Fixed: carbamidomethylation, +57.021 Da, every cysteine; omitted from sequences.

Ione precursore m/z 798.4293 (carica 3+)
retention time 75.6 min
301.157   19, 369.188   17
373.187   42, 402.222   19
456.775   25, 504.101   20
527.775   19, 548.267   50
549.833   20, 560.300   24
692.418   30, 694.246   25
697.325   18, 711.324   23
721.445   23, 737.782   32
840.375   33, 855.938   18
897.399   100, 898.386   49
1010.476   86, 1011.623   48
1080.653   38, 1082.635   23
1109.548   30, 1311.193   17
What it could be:
#1 LPSLFLQVISWVLGEYGTADGK - 90%
Molecular formula: C113H173N25O32 | Theoretical neutral mass: 2392.2678 Da | Share of listed intensity explained: 53% | Bonds covered: 7 of 21 | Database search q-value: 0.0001
Assignments:
897.399 → y9
1010.476 → y10
548.267 → y6
1011.623 → b9
373.187 → int. SWV
1080.653 → b10-18
840.375 → y8
1109.548 → y11
711.324 → y7

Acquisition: Organism of origin: Arabidopsis thaliana. Sample details: extract: IgG bead affinity purification, in-gel tryptic digest. Digest: trypsin. Which instrument? maXis.